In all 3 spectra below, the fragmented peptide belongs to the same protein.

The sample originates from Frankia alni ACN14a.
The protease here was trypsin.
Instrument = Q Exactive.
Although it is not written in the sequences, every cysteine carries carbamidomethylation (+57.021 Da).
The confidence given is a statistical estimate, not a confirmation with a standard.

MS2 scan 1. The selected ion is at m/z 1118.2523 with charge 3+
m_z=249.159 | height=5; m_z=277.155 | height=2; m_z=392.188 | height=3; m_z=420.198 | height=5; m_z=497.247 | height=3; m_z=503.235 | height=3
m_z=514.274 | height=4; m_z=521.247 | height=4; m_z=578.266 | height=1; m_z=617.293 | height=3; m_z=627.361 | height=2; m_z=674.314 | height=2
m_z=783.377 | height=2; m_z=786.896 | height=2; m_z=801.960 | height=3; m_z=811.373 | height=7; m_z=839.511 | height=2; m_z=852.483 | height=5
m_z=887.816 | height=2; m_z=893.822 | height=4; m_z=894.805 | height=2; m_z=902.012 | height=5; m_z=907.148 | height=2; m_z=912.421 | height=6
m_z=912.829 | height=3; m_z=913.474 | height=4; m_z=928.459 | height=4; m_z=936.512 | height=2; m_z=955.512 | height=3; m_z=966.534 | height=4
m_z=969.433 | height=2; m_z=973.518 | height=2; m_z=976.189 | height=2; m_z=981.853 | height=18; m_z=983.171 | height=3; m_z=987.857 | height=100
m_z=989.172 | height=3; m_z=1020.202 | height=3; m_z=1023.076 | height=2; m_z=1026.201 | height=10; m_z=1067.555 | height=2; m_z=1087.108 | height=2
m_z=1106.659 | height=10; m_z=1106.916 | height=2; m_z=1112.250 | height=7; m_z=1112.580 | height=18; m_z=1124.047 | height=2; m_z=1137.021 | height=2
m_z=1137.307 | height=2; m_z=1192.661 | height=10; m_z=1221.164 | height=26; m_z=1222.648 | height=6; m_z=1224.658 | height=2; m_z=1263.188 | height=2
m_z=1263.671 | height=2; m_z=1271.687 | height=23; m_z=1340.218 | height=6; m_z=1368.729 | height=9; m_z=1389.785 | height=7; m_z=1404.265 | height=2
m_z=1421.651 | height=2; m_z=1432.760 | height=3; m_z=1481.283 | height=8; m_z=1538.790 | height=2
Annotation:
mz,ion
514.274,y4
627.361,y5 +L
839.511,y7 +LV
1106.659,y10 +PAV
1389.785,y13 +PGE
801.960,y15²⁺ +GR
852.483,y16²⁺ +T
902.012,y17²⁺ +V
966.534,y18²⁺ +E
1023.076,y19²⁺ +I
1087.108,y20²⁺ +Q
1192.661,y22²⁺ +PN
1221.164,y23²⁺ +G
1271.687,y24²⁺ +T
1340.218,y25²⁺ +H
1368.729,y26²⁺ +G
1404.265,y27²⁺ +A
1432.760,y28²⁺ +G
1481.283,y29²⁺ +P
987.857,y29³⁺
1538.790,y30²⁺ +D
1026.201,y30³⁺
277.155,b2 +YI
392.188,b3 +D
617.293,b6 +PGA
674.314,b7 +G
811.373,b8 +H
912.421,b9 +T
969.433,b10 +G
1124.047,b22²⁺
497.247,y4-NH3
1263.188,y24-NH3²⁺
249.159,a2
783.377,a8
1112.250,prec-H2O³⁺
1112.580,prec-NH3³⁺
420.198,int PGAGH
521.247,int PGAGHT
Best candidate: YIDPGAGHTGPNQIEVTGRPGEPAVLVLPQNR
Confidence: 0.99

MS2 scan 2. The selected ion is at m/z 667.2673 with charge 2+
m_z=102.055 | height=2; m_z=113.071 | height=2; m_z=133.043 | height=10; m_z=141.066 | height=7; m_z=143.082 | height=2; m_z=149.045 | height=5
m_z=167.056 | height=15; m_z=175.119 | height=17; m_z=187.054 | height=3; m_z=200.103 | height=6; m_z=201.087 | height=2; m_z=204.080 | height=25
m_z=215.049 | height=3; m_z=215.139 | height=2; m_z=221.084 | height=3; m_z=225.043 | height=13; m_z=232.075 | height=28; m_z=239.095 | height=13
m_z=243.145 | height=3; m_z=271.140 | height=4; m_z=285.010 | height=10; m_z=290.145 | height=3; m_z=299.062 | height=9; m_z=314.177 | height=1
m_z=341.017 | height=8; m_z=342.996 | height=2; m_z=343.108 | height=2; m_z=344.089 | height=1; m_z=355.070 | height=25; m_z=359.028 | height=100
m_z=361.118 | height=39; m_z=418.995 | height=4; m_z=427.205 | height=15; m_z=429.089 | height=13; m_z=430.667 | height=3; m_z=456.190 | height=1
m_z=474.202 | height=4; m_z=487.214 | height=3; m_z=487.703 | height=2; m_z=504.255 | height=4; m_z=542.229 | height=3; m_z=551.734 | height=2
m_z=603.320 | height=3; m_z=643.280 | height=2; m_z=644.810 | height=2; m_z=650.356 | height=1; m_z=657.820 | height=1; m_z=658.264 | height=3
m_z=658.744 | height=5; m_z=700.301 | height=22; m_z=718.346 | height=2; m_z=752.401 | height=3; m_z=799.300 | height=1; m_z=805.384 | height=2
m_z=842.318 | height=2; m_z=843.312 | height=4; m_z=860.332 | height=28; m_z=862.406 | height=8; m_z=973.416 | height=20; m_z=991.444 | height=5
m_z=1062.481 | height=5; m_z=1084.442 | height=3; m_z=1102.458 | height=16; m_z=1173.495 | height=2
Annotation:
mz,ion
175.119,y1 +R
290.145,y2 +D
427.205,y3 +H
542.229,y4 +D
643.280,y5 +T
700.301,y6 +G
860.332,y7 +C
430.667,y7²⁺
973.416,y8 +L
487.214,y8²⁺
1102.458,y9 +E
551.734,y9²⁺
1173.495,y10 +A
232.075,b2 +CA
361.118,b3 +E
474.202,b4 +L
842.318,y7-H2O
843.312,y7-NH3
1084.442,y9-H2O
343.108,b3-H2O
456.190,b4-H2O
133.043,a1
204.080,a2
658.264,prec-H2O²⁺
201.087,int AE
102.055,Imm-E
Best candidate: CAELCGTDHDR
Confidence: 0.99

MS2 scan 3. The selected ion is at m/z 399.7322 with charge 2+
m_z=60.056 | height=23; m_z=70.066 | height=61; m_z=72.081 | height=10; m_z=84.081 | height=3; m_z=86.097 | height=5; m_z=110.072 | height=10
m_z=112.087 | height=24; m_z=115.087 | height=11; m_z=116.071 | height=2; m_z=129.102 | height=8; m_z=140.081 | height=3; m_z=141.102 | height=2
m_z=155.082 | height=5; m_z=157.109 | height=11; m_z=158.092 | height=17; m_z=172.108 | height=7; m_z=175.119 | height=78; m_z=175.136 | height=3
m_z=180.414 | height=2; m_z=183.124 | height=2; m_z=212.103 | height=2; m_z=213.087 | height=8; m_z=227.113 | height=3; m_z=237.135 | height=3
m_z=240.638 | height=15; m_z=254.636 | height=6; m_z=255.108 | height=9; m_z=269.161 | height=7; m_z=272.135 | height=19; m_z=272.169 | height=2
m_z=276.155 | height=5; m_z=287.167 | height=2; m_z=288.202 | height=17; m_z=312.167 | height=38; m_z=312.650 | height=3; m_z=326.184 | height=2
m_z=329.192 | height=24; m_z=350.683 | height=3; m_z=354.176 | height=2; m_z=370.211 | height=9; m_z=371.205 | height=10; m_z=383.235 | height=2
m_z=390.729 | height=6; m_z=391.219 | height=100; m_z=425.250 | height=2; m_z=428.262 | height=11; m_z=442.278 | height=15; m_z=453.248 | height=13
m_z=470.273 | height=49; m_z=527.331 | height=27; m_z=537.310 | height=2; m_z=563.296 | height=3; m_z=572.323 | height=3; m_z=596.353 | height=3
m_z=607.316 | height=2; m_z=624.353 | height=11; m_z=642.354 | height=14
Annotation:
mz,ion
175.119,y1 +R
329.192,y3 +PG
428.262,y4 +V
527.331,y5 +V
642.354,y6 +D
272.135,b2 +RD
371.205,b3 +V
470.273,b4 +V
624.353,b6 +PG
157.109,y1-H2O
158.092,y1-NH3
312.167,y3-NH3
255.108,b2-NH3
354.176,b3-NH3
453.248,b4-NH3
607.316,b6-NH3
442.278,a4
596.353,a6
390.729,prec-H2O²⁺
391.219,prec-NH3²⁺
155.082,int PG
70.066,Imm-P
72.081,Imm-V
112.087,Imm-R-NH3
Best candidate: RDVVPGR
Confidence: 0.99

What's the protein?
Cytochrome c oxidase subunit 2 (cyoA, Q0RFI0).

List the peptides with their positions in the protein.
YIDPGAGHTGPNQIEVTGRPGEPAVLVLPQNR (135-166), RDVVPGR (190-196), CAELCGTDHDR (214-224).

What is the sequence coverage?
18%, that is 50 of 272 residues.